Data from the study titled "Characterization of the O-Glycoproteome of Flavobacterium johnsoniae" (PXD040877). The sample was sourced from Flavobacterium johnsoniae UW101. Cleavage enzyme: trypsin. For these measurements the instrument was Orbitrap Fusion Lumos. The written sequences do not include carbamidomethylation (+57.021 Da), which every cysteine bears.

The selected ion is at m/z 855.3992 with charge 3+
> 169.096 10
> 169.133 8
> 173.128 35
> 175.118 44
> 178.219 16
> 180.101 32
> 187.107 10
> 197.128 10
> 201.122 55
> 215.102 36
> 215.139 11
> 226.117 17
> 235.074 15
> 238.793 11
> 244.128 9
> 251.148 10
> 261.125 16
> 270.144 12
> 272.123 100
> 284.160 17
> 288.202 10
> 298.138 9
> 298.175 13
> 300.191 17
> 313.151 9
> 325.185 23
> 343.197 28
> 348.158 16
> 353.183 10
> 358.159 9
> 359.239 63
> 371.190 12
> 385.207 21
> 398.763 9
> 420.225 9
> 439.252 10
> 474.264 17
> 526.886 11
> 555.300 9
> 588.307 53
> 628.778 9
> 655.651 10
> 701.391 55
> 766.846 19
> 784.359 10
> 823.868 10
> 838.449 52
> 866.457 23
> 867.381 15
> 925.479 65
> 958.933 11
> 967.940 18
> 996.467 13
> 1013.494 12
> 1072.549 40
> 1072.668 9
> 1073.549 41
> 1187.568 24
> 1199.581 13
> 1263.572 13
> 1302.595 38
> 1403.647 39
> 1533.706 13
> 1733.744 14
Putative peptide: VDGVLM[Oxidation]SLSNETDDFSHINDAIR
Reliability: confident
Mods: oxidation on M6
Mass error: -4.0 ppm
Backbone bonds with an ion: 18 of 22
From protein: Transcriptional regulator, LacI family (Fjoh_1259, A5FKI5)
Precursor neutral mass: 2563.176 Da
Fragment assignments: 173.13: internal SL-28 | 175.12: y1 | 187.11: a2 | 201.12: internal SL | 215.10: b2 | 235.07: internal M[Oxidation]S | 244.13: a3 | 251.15: internal HI | 261.13: internal LM[Oxidation] | 272.12: b3 | 288.20: y2 | 343.20: a4 | 348.16: internal LM[Oxidation]S | 353.18: b4-18 | 359.24: y3 | 371.19: b4 | 385.21: internal DGVL | 474.26: y4 | 588.31: y5 | 701.39: y6 | 766.85: y13^2 | 823.87: y14^2 | 838.45: y7 | 867.38: y15^2 | 925.48: y8 | 958.93: y17-17^2 | 1072.55: y9 | 1073.55: y9+i | 1187.57: y10 | 1302.60: y11 | 1403.65: y12